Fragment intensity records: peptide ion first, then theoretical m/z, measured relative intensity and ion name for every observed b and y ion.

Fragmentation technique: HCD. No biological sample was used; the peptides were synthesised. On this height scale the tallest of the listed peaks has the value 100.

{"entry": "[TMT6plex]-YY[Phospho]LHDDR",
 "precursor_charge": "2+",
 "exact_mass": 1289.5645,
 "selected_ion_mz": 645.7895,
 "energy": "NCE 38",
 "mz_values": [175.119,290.146,393.234,405.173,443.707,501.220,542.232,558.734,636.263,655.316,749.347,886.406,898.345,1001.433,1116.460],
 "intensity_values": [71,100,13,8,6,10,5,11,15,3,12,6,4,22,13],
 "ann": ["y1","y2","b1","y3","b4++","b5++","y4","b6++","b2","y5","b3","b4","y6","b5","b6"]}

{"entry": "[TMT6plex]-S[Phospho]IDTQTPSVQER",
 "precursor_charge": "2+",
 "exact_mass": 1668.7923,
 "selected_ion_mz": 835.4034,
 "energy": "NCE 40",
 "mz_values": [175.119,304.162,432.220,523.267,531.289,618.321,625.280,715.373,726.327,816.421,854.386,944.480,1045.527,1160.554,1273.638],
 "intensity_values": [100,16,14,3,11,5,11,55,1,15,2,10,59,14,9],
 "ann": ["y1","y2","y3","y9++","y4","y5","b3","y6","b4","y7","b5","y8","y9","y10","y11"]}

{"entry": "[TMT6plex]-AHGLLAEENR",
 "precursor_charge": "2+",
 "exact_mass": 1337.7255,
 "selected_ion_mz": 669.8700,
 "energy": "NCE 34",
 "mz_values": [175.119,289.162,301.207,361.232,396.750,418.204,438.266,461.271,495.288,519.770,525.793,547.247,582.814,608.372,618.284,721.456,731.368,792.493,844.452,901.474,921.536,1038.533,1050.578,1164.621],
 "intensity_values": [38,100,84,21,14,41,47,15,25,30,10,7,6,43,18,39,22,22,13,55,36,58,37,22],
 "ann": ["y1","y2","b1","b5++","b6++","y3","b2","b7++","b3","y9++","b8++","y4","b9++","b4","y5","b5","y6","b6","y7","y8","b7","y9","b8","b9"]}

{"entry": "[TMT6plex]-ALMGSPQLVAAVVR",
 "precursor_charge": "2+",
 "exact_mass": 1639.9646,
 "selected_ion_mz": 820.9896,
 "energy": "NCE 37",
 "mz_values": [175.119,274.187,301.207,373.256,414.291,444.293,515.330,545.332,602.353,689.385,727.482,914.497,952.594,1027.581,1039.626,1096.647,1126.649,1197.686,1227.688,1268.723,1340.772,1367.792],
 "intensity_values": [63,5,100,5,95,11,16,42,32,68,11,47,63,32,21,58,16,11,63,11,47,5],
 "ann": ["y1","y2","b1","y3","b2","y4","y5","b3","b4","b5","y7","b7","y9","b8","y10","y11","b9","b10","y12","b11","y13","b12"]}

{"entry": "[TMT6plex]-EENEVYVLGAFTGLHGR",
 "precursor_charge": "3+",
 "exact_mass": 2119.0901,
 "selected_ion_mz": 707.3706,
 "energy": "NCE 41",
 "mz_values": [175.119,232.140,320.680,359.213,369.199,394.214,482.283,488.255,539.305,602.298,640.353,731.341,787.421,830.409,858.458,915.480,993.473,1028.564,1092.541,1127.632,1290.695],
 "intensity_values": [19,7,2,6,7,1,3,10,12,20,15,100,14,78,8,46,40,23,9,7,4],
 "ann": ["y1","y2","y6++","b1","y3","y7++","y4","b2","y5","b3","y6","b4","y7","b5","y8","y9","b6","y10","b7","y11","y12"]}

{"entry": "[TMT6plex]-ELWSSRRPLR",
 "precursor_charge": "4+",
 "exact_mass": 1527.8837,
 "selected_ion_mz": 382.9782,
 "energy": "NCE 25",
 "mz_values": [175.119,193.132,233.158,262.168,271.182,288.203,291.179,349.233,353.205,359.213,382.219,385.256,390.900,392.749],
 "intensity_values": [44,5,2,7,9,4,6,1,7,100,14,29,31,3],
 "ann": ["y1","y3++","y5+++","y6+++","y4++","y2","y7+++","y5++","y8+++","b1","b7+++","y3","y9+++","y6++"]}

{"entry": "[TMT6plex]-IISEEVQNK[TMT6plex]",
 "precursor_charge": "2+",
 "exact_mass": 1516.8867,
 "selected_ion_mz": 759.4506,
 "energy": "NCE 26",
 "mz_values": [343.254,376.276,456.338,490.319,543.370,618.377,672.413,717.446,801.456,846.488,900.524,975.531,1028.583,1062.563,1142.625,1175.647],
 "intensity_values": [100,27,66,32,18,38,19,26,39,25,38,16,19,74,15,84],
 "ann": ["b1","y1","b2","y2","b3","y3","b4","y4","b5","y5","b6","y6","b7","y7","b8","y8"]}

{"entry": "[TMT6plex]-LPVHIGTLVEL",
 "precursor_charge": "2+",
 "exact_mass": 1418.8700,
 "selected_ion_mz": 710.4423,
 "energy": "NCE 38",
 "mz_values": [132.102,261.145,343.254,360.213,395.263,423.774,440.307,474.297,530.839,539.375,580.374,644.895,676.434,789.518,846.540,947.588,1060.672],
 "intensity_values": [2,2,24,2,38,69,5,100,31,81,17,10,60,10,5,5,5],
 "ann": ["y1","y2","b1","y3","b5++","b6++","b2","b7++","b8++","b3","b9++","b10++","b4","b5","b6","b7","b8"]}

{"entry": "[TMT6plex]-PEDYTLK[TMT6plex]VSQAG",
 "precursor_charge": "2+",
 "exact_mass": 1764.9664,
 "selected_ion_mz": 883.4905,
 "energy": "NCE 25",
 "mz_values": [456.266,571.292,653.376,702.911,734.356,746.427,810.456,818.493,845.974,948.488,1032.625,1195.688,1310.715],
 "intensity_values": [15,100,32,58,10,30,71,13,68,11,10,55,8],
 "ann": ["b2","b3","b7++","b8++","b4","b9++","b10++","y6","b11++","b6","y8","y9","y10"]}

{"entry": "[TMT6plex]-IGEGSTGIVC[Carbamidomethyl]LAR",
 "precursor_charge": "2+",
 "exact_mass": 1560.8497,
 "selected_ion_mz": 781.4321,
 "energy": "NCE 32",
 "mz_values": [175.119,246.156,343.254,359.240,400.276,519.271,529.318,586.340,618.339,673.372,731.423,774.419,788.445,831.441,889.492,944.525,976.524,1033.546,1043.593,1162.589,1203.624,1219.610,1316.708,1387.745],
 "intensity_values": [46,6,53,5,14,8,38,7,9,10,3,10,12,32,11,40,7,47,34,12,19,100,12,23],
 "ann": ["y1","y2","b1","y3","b2","y4","b3","b4","y5","b5","y6","b6","y7","b7","y8","b8","y9","y10","b9","y11","b10","y12","b11","b12"]}

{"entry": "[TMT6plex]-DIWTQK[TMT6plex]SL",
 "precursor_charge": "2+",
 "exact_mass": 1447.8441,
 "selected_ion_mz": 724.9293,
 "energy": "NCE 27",
 "mz_values": [345.197,458.281,576.392,615.866,644.361,659.382,704.450,745.408,805.498,873.467,991.577,1104.661],
 "intensity_values": [95,82,22,100,44,75,28,23,55,20,60,40],
 "ann": ["b1","b2","y3","b6++","b3","b7++","y4","b4","y5","b5","y6","y7"]}